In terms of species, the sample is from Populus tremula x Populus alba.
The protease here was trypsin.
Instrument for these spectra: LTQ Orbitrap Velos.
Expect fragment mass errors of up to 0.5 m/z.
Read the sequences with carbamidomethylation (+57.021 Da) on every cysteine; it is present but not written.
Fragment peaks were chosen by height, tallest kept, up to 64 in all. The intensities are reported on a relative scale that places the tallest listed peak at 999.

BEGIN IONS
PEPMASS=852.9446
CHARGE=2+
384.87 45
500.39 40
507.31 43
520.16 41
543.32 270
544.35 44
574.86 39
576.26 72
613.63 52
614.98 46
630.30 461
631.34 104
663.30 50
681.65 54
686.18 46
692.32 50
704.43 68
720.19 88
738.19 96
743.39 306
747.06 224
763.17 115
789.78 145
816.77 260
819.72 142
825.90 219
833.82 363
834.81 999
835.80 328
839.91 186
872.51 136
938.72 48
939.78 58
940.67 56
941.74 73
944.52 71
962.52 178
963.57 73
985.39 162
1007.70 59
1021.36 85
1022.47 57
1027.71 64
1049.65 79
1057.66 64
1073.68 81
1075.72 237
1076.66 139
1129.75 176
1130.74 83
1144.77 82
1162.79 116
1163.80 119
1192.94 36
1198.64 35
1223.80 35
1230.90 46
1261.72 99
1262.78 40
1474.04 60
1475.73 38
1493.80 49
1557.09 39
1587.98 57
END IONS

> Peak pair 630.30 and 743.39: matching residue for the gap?
The peaks are 113.09 apart, matching leucine or isoleucine (L/I) with residue mass 113.08.

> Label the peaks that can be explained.
543.32 -> y5, 630.30 -> y6, 743.39 -> y7, 872.51 -> y8, 985.39 -> y9, 1129.75 -> y11, 747.06 -> y14^2+, 576.26 -> b5, 720.19 -> b7, 962.52 -> b9, 1075.72 -> b10, 1162.79 -> b11, 1475.73 -> y14-17, 738.19 -> y14-18^2+, 944.52 -> b9-18, 1057.66 -> b10-18, 1144.77 -> b11-18, 692.32 -> a7, 544.35 -> y5 M+1, 631.34 -> y6 M+1, 963.57 -> b9 M+1, 1076.66 -> b10 M+1, 1130.74 -> y11 M+1

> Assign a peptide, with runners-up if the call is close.
LVTDFGSLELSPVDGR (0.99)

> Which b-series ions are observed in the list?
b5, b7, b9, b10 and b11.

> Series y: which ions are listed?
y5, y6, y7, y8, y9, y11 and y14.